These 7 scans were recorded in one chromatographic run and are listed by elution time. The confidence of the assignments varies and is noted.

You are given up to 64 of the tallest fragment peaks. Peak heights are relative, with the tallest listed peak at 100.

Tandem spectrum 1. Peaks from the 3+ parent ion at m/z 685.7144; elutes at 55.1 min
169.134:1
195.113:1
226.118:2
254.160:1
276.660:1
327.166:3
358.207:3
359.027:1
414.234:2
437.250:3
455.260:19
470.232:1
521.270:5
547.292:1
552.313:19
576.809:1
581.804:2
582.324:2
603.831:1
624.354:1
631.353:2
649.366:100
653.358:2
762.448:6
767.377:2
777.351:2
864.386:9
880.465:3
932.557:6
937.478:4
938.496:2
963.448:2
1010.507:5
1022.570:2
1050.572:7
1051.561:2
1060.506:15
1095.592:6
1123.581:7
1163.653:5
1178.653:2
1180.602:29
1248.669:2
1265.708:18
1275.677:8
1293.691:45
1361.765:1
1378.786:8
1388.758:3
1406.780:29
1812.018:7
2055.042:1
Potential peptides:
  DKPRPQSSGGLGLLPPPPGGK 90%
Mods: none
Intensity explained: 74%
Bond coverage: 9 of 20
Residues the ladder does not order: D1-K2, P3-G10, P18-K21
Peaks accounted for: y4 = 358.21 | y5 +P = 455.26 | y6 +P = 552.31 | y6^2 = 276.66 | y7 +P = 649.37 | y8 +L = 762.45 | y10 +GL = 932.56 | y19 = 1812.02 | b10 = 1010.51 | b11 +L = 1123.58 | b12 +G = 1180.60 | b13 +L = 1293.69 | b14 +L = 1406.78 | b2-H2O = 226.12 | b12-H2O^2 = 581.80 | b13-H2O = 1275.68 | b14-H2O = 1388.76 | a11 = 1095.59 | a14 = 1378.79 | int. PP = 195.11 | int. PR = 254.16

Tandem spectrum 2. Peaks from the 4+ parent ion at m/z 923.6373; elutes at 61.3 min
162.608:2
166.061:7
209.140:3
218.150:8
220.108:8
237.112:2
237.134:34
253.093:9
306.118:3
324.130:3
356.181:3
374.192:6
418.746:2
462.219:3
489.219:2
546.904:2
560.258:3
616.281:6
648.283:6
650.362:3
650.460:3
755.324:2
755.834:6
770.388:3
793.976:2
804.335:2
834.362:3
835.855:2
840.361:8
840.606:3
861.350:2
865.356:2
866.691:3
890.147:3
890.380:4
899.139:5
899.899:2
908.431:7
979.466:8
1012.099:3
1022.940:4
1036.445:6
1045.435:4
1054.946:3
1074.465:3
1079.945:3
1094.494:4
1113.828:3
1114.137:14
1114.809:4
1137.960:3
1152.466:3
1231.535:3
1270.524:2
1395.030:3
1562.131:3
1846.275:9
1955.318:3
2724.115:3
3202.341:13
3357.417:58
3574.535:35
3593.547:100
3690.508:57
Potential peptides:
  VHHDAPLS(ph)SKEHDDGTNFDYDHDAFLGEDEAK 55%
  VHHDAPLSS(ph)KEHDDGTNFDYDHDAFLGEDEAK 40%
Peaks accounted for (top candidate): y2 +AK = 218.15 | y4 +DE = 462.22 | y6 +GE = 648.28 | y8 +FL = 908.43 | y9 +A = 979.47 | y10 +D = 1094.49 | y11 +H = 1231.54 | y11^2 = 616.28 | y13^2 +YD = 755.32 | y19^2 = 1079.95 | y21^3 +HD = 804.34 | y22^2 +E = 1270.52 | y30^3 = 1152.47 | b2 +VH = 237.13 | b3 +H = 374.19 | b4 +D = 489.22 | b5 +A = 560.26 | b7 +PL = 770.39 | b22^3 = 866.69 | y30-H3PO4 = 3357.42 | b3-H2O = 356.18 | a2 = 209.14 | parent-H3PO4^4 = 899.14 | int. HDA = 324.13

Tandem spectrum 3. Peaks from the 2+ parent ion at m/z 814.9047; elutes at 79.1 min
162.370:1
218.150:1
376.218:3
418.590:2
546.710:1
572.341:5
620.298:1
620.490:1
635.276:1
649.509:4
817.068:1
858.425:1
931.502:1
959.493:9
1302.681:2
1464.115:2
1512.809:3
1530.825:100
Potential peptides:
  FGSRESLS(ph)IPVSAAK 25%
  FGSRES(ph)LSIPVSAAK 20%
  FGS(ph)RESLSIPVSAAK 15%
  other 40%
Peaks accounted for (top candidate): y2 +AK = 218.15 | y4 +SA = 376.22 | y6 +PV = 572.34 | b9-H3PO4 = 959.49

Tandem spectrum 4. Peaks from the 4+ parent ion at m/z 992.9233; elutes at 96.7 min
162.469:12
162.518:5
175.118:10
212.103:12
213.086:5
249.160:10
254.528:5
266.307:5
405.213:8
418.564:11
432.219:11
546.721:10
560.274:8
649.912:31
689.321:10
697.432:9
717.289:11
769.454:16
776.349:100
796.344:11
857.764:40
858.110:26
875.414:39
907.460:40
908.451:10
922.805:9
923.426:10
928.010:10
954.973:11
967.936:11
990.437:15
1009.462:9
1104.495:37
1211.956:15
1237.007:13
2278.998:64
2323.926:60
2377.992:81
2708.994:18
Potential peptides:
  SVVGHDVNVKVES(ph)EGDDWETDPNFENDVSEQEQR 70%
  SVVGHDVNVKVESEGDDWET(ph)DPNFENDVSEQEQR 15%
  S(ph)VVGHDVNVKVESEGDDWETDPNFENDVSEQEQR 5%
Peaks accounted for (top candidate): y1 +R = 175.12 | y3 +EQ = 432.22 | y4 +Q = 560.27 | y5 +E = 689.32 | y6 +S = 776.35 | y7 +V = 875.41 | y8 +D = 990.44 | y9 +N = 1104.50 | y13^2 = 796.34 | b9 = 907.46 | b21 = 2377.99 | b18-H3PO4^2 = 967.94 | int. PN = 212.10 | int. DP = 213.09

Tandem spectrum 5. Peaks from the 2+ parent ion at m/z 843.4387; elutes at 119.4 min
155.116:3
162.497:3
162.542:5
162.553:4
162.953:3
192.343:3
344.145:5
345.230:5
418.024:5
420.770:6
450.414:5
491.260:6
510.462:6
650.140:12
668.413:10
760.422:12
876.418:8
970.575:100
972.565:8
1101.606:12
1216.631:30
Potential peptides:
  LNNGADMPIVGLGTWK 90%
Mods: none
Intensity explained: 64%
Bond coverage: 5 of 15
Residues the ladder does not order: L1-A5, P8-I9, V10-L12, G13-K16
Peaks accounted for: y4 = 491.26 | y7 +VGL = 760.42 | y9 +PI = 970.58 | y10 +M = 1101.61 | y11 +D = 1216.63

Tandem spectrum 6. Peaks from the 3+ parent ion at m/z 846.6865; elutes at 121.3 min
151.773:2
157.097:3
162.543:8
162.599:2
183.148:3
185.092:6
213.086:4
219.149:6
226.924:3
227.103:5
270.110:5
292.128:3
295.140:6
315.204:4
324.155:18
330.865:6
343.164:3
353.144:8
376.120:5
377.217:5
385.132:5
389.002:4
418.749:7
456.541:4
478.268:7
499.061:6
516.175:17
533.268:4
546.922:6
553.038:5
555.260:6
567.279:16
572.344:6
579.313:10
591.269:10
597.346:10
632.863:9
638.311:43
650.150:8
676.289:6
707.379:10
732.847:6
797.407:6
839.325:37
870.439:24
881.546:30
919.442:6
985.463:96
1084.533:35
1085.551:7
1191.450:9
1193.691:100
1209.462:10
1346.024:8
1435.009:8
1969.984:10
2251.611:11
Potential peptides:
  MDEGT(ph)PPEPDGTFVDYQTTMVK 95%
Mods: phosphorylation on T5
Intensity explained: 39%
Bond coverage: 8 of 21
Residues the ladder does not order: M1-E3, G4-F13, M20-K22
Peaks accounted for: y3 +MVK = 377.22 | y4 +T = 478.27 | y5 +T = 579.31 | y6 +Q = 707.38 | y7 +Y = 870.44 | y8 +D = 985.46 | y9 +V = 1084.53 | b3 +MDE = 376.12 | b5-H3PO4 = 516.18 | b8-H3PO4 = 839.33 | b12-H3PO4 = 1209.46 | int. PDG = 270.11 | int. PPE = 324.16

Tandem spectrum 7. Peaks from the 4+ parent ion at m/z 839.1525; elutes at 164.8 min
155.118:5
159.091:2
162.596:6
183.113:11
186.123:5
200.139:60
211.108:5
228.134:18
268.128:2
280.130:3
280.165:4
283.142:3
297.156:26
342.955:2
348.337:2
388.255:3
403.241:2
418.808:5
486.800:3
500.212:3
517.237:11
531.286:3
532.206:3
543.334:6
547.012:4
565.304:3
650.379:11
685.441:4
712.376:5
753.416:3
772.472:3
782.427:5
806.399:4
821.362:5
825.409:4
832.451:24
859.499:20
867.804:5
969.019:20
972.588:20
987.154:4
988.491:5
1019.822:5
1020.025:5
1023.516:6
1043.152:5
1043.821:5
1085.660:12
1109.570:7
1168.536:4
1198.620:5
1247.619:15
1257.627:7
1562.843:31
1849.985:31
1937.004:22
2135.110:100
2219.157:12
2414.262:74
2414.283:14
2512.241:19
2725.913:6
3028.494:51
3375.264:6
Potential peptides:
  NIS(ph)FDGKPVT(ph)PTSWTGGFSEILSLRDQLK 98%
Mods: phosphorylation on S3 and phosphorylation on T10
Intensity explained: 75%
Bond coverage: 14 of 28
Residues the ladder does not order: N1-I2, F4-K7, P8-T10, P11-T12, G17-E20, L24-D26, Q27-K29
Peaks accounted for: y3 +QLK = 388.26 | y6 +LRD = 772.47 | y7 +S = 859.50 | y8 +L = 972.59 | y8^2 = 486.80 | y9 +I = 1085.66 | y9^2 = 543.33 | y13^2 = 753.42 | y14 +G = 1562.84 | y15^2 +T = 832.45 | y16 +W = 1849.99 | y17 +S = 1937.00 | y17^2 = 969.02 | y19 +PT = 2135.11 | y19^3 = 712.38 | y22 +PVT(ph) = 2512.24 | y26^3 = 987.15 | b2 +NI = 228.13 | y20-H3PO4^2 = 1109.57 | y22-H3PO4 = 2414.26 | y22-H2O^2 = 1247.62 | y27-H3PO4 = 3028.49 | b2-NH3 = 211.11 | b3-H3PO4 = 297.16 | a2 = 200.14 | int. GK = 186.12 | W immonium = 159.09

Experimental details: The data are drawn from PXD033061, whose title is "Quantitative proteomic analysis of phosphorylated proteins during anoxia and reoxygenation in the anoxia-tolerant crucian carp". Derived from Carassius carassius. Recorded for this sample: material: brain; extract: phosphopeptides (TiO2 enrichment). The peptides result from digestion with trypsin. The instrument in this experiment was Q Exactive.